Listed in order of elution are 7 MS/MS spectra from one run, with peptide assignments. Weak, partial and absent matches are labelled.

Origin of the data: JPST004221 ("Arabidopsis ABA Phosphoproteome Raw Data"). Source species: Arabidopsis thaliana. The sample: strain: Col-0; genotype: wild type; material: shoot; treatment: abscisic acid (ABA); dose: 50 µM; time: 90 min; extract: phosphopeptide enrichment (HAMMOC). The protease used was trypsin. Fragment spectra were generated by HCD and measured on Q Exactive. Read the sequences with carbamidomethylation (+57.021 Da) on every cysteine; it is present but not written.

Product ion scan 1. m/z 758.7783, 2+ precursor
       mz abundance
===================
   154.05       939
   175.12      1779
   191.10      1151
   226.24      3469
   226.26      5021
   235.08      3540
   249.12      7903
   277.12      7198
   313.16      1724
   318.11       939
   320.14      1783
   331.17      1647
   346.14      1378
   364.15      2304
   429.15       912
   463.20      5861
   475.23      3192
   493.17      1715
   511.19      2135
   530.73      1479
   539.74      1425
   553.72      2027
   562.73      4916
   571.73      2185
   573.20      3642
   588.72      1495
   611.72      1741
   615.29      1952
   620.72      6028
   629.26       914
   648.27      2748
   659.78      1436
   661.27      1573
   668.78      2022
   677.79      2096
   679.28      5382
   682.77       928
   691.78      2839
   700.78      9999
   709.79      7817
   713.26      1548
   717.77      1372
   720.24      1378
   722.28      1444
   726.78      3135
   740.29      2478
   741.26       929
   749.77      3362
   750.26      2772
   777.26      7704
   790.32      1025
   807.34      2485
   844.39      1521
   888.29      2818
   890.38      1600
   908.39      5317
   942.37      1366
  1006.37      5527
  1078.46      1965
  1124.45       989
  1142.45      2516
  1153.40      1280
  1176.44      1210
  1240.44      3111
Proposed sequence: FESM[Oxidation]TQGM[Oxidation]GSSS[Phospho]R
ID confidence: 55%
Alternative assignments: FESM[Oxidation]TQGM[Oxidation]GSS[Phospho]SR (40%)
Assignments (first sequence):
* 175.12 = y1
* 235.08 = int. SM[Oxidation]
* 249.12 = a2
* 277.12 = b2
* 331.17 = y3-H3PO4
* 346.14 = b3-H2O
* 364.15 = b3
* 429.15 = y3
* 475.23 = y5-H3PO4
* 493.17 = b4-H2O
* 511.19 = b4
* 571.73 = y11-H3PO4++
* 573.20 = y5
* 588.72 = y11-CH4SO++
* 611.72 = y11-H2O++
* 620.72 = y11++
* 679.28 = y7-H3PO4
* 709.79 = precursor-H3PO4++
* 713.26 = y7-CH4SO
* 720.24 = y6
* 722.28 = b6-H2O
* 726.78 = precursor-CH4SO++
* 740.29 = b6
* 749.77 = precursor-H2O++
* 750.26 = precursor-NH3++
* 777.26 = y7
* 807.34 = y8-H3PO4
* 888.29 = y8-NH3
* 908.39 = y9-H3PO4
* 942.37 = y9-CH4SO
* 1006.37 = y9
* 1142.45 = y11-H3PO4
* 1153.40 = y10
* 1176.44 = y11-CH4SO
* 1240.44 = y11

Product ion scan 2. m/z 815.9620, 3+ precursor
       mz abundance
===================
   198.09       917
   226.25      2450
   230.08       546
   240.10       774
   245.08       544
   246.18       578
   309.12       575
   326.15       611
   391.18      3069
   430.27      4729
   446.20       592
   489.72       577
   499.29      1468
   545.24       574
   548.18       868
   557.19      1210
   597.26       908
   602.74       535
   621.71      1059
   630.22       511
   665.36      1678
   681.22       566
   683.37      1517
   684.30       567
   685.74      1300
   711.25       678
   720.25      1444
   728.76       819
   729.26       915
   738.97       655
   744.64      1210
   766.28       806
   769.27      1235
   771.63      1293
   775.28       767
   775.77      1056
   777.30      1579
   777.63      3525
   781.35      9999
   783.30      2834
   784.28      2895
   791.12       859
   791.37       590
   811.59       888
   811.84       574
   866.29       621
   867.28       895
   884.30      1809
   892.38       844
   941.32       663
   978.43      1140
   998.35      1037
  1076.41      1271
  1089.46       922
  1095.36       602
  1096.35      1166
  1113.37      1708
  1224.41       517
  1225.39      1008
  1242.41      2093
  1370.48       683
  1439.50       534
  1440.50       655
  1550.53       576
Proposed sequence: QDHSDDADGGDEQS[Phospho]QPSS[Phospho]PSVK
ID confidence: 98%
Assignments:
* 230.08 = int. DGG
* 245.08 = int. DE
* 246.18 = y2
* 391.18 = y7++
* 430.27 = y4
* 446.20 = y8-H2O++
* 489.72 = y9-H3PO4++
* 499.29 = y5-H3PO4
* 548.18 = b11-H2O++
* 557.19 = b11++
* 597.26 = y5
* 602.74 = y10++
* 621.71 = b12++
* 681.22 = b6-NH3
* 683.37 = y7-H3PO4
* 684.30 = y6
* 685.74 = b13++
* 720.25 = b14-H3PO4++
* 769.27 = b7
* 781.35 = y7
* 784.28 = b15-H3PO4++
* 866.29 = b8-H2O
* 867.28 = b8-NH3
* 884.30 = b8
* 892.38 = y8-NH3
* 941.32 = b9
* 978.43 = y9-H3PO4
* 998.35 = b10
* 1076.41 = y9
* 1095.36 = b11-H2O
* 1096.35 = b11-NH3
* 1113.37 = b11
* 1224.41 = b12-H2O
* 1225.39 = b12-NH3
* 1242.41 = b12
* 1370.48 = b13
* 1439.50 = b14-H3PO4
* 1440.50 = b14-H3PO4 isotope

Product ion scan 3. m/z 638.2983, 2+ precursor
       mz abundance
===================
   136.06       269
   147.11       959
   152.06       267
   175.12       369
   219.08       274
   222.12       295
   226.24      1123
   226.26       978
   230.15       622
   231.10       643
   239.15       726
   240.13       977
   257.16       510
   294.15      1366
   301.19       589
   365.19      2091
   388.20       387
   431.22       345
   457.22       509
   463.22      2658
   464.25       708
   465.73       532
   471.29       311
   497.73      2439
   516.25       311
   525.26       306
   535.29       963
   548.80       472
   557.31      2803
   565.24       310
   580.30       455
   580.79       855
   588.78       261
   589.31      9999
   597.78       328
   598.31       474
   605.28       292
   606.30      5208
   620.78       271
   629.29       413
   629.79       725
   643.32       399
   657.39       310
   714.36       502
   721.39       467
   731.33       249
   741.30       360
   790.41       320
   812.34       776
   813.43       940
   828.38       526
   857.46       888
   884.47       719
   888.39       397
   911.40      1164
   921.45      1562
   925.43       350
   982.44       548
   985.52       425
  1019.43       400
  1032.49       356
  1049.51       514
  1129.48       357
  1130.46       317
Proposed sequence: KQMS[Phospho]SVAVAM[Oxidation]K
ID confidence: 98%
Assignments:
* 147.11 = y1
* 219.08 = int. AM[Oxidation]
* 230.15 = y2-CH4SO
* 239.15 = b2-H2O
* 240.13 = b2-NH3
* 257.16 = b2
* 294.15 = y2
* 301.19 = y3-CH4SO
* 365.19 = y3
* 388.20 = b3
* 457.22 = b4-H3PO4
* 464.25 = y4
* 471.29 = y5-CH4SO
* 516.25 = b10-H3PO4++
* 525.26 = y10-H3PO4++
* 535.29 = y5
* 565.24 = b10++
* 589.31 = precursor-H3PO4++
* 606.30 = precursor-CH4SO++
* 629.29 = precursor-H2O++
* 629.79 = precursor-NH3++
* 643.32 = b6-H3PO4
* 657.39 = y7-CH4SO
* 714.36 = b7-H3PO4
* 721.39 = y7
* 741.30 = b6
* 790.41 = y8-H3PO4
* 812.34 = b7
* 813.43 = b8-H3PO4
* 884.47 = b9-H3PO4
* 888.39 = y8
* 911.40 = b8
* 921.45 = y9-H3PO4
* 982.44 = b9
* 1019.43 = y9
* 1049.51 = y10-H3PO4
* 1129.48 = b10
* 1130.46 = y10-NH3

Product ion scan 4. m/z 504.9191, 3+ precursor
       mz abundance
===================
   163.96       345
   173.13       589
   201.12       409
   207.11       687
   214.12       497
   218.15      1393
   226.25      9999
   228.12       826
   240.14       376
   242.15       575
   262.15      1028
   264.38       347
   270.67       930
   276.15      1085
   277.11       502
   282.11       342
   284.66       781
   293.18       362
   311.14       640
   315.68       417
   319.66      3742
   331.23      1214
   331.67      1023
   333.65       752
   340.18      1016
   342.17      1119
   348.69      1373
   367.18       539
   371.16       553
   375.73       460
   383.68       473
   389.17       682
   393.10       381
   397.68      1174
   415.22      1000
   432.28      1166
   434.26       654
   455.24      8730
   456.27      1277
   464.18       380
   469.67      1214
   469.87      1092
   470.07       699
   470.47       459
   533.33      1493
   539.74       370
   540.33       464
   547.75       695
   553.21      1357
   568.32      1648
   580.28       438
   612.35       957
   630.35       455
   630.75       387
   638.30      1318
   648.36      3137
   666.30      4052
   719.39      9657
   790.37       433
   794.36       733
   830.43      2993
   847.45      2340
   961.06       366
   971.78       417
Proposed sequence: TRS[Phospho]QLQADTTLAK
ID confidence: 80%
Alternative assignments: T[Phospho]RSQLQADTTLAK (20%)
Assignments (first sequence):
* 201.12 = y2-NH3
* 218.15 = y2
* 228.12 = b4-H3PO4++
* 242.15 = int. QL
* 277.11 = b4++
* 284.66 = b5-H3PO4++
* 315.68 = y6-H2O++
* 331.23 = y3
* 333.65 = b5++
* 348.69 = b6-H3PO4++
* 389.17 = b6-NH3++
* 397.68 = b6++
* 415.22 = y8-H2O++
* 432.28 = y4
* 455.24 = b4-H3PO4
* 533.33 = y5
* 553.21 = b4
* 568.32 = b5-H3PO4
* 630.35 = y6-H2O
* 638.30 = a5
* 648.36 = y6
* 666.30 = b5
* 719.39 = y7
* 794.36 = b6
* 830.43 = y8-NH3
* 847.45 = y8

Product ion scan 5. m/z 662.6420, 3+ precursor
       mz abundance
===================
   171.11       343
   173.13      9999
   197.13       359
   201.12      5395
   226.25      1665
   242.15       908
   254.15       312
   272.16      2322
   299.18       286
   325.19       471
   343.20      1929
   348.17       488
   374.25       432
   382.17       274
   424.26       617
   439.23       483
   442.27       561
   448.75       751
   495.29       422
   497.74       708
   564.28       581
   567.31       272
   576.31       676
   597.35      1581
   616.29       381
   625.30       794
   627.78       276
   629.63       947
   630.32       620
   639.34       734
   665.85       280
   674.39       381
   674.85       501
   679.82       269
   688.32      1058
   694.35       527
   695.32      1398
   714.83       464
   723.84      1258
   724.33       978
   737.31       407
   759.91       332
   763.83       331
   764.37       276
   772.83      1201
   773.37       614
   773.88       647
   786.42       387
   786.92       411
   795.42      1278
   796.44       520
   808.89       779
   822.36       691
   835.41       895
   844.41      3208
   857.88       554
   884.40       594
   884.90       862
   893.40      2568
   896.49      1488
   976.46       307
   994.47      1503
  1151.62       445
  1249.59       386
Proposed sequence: TVAAVAGS[Phospho]PGTPTTPGS[Phospho]ARK
ID confidence: 90%
Assignments:
* 171.11 = int. VA
* 173.13 = a2
* 201.12 = b2
* 242.15 = int. VAA
* 254.15 = b3-H2O
* 272.16 = b3
* 299.18 = y6-H3PO4++
* 325.19 = b4-H2O
* 343.20 = b4
* 348.17 = y6++
* 374.25 = y3
* 424.26 = b5-H2O
* 442.27 = b5
* 448.75 = y9-H3PO4++
* 495.29 = b6-H2O
* 497.74 = y9++
* 576.31 = y12-H3PO4++
* 597.35 = y6-H3PO4
* 616.29 = y12-H2O++
* 625.30 = y12++
* 688.32 = y14-H3PO4++
* 695.32 = y6
* 723.84 = y15-H3PO4++
* 763.83 = y15-H2O++
* 772.83 = y15++
* 773.37 = y16-H3PO4++
* 773.88 = y16-H3PO4++ isotope
* 808.89 = y17-H3PO4++
* 822.36 = y16++
* 844.41 = y18-H3PO4++
* 857.88 = y17++
* 884.40 = y18-H2O++
* 884.90 = y18-H2O++ isotope
* 893.40 = y18++
* 896.49 = y9-H3PO4
* 976.46 = y9-H2O
* 994.47 = y9
* 1151.62 = y12-H3PO4
* 1249.59 = y12

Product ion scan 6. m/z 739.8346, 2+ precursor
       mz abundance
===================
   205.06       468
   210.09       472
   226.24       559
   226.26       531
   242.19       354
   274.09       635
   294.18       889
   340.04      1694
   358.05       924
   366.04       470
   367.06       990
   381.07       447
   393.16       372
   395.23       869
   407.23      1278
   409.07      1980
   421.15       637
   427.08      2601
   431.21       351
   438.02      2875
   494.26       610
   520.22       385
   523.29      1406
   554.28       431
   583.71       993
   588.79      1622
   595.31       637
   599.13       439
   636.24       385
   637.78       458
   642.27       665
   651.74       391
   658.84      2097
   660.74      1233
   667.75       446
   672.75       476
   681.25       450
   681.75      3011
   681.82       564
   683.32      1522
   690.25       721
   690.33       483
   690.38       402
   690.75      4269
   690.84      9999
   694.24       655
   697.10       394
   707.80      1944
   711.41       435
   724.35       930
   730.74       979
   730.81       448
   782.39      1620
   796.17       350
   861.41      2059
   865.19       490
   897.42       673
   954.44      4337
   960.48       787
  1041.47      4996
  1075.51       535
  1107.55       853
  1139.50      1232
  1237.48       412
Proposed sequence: KISGPLDYS[Phospho]GSM[Oxidation]K
ID confidence: 55%
Alternative assignments: KISGPLDYSGS[Phospho]M[Oxidation]K (25%); KISGPLDY[Phospho]SGSM[Oxidation]K (5%); KIS[Phospho]GPLDYSGSM[Oxidation]K (5%)
Assignments (first sequence):
* 242.19 = b2
* 393.16 = y7-H3PO4++
* 690.84 = precursor-H3PO4++
* 711.41 = b7
* 1041.47 = b9
* 1139.50 = y11-H3PO4
* 1237.48 = y11

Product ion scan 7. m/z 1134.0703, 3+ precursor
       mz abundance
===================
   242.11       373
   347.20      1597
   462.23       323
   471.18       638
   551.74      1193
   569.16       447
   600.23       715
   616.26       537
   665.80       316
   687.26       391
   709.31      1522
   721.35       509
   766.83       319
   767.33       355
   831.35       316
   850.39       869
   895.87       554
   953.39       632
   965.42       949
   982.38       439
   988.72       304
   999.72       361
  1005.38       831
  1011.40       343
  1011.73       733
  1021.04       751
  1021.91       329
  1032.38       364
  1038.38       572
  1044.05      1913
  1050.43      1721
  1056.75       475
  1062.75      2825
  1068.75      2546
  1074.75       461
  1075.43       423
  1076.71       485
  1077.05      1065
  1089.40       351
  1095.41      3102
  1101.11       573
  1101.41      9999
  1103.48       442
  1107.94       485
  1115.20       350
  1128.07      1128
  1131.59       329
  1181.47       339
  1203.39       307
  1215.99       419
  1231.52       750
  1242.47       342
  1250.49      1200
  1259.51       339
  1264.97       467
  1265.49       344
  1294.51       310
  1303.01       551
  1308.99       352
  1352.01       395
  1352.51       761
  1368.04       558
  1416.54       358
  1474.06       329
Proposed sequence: TAS[Phospho]NDESSS[Phospho]FDGHDEEDSVEHDESTADTAR
ID confidence: 75%
Alternative assignments: T[Phospho]ASNDESSS[Phospho]FDGHDEEDSVEHDESTADTAR (20%)
Assignments (first sequence):
* 242.11 = b3-H3PO4
* 347.20 = y3
* 462.23 = y4
* 471.18 = b5-H3PO4
* 551.74 = y10++
* 569.16 = b5
* 600.23 = b6-H3PO4
* 616.26 = y11++
* 665.80 = y12++
* 687.26 = b7-H3PO4
* 709.31 = y13++
* 721.35 = y7
* 766.83 = y14++
* 767.33 = y14++ isotope
* 831.35 = y15++
* 850.39 = y8
* 895.87 = y16++
* 953.39 = y17++
* 965.42 = y9
* 1021.04 = y27+++
* 1021.91 = y18++
* 1050.43 = y19++
* 1076.71 = y28+++
* 1077.05 = y28+++ isotope
* 1101.41 = precursor-H3PO4+++
* 1107.94 = y20++
* 1128.07 = precursor-H2O+++
* 1181.47 = y21++
* 1203.39 = b11-H3PO4
* 1215.99 = y22-H3PO4++
* 1231.52 = y11
* 1259.51 = y23-H3PO4++
* 1264.97 = y22++
* 1303.01 = y24-H3PO4++
* 1352.01 = y24++
* 1352.51 = y24++ isotope
* 1416.54 = y25++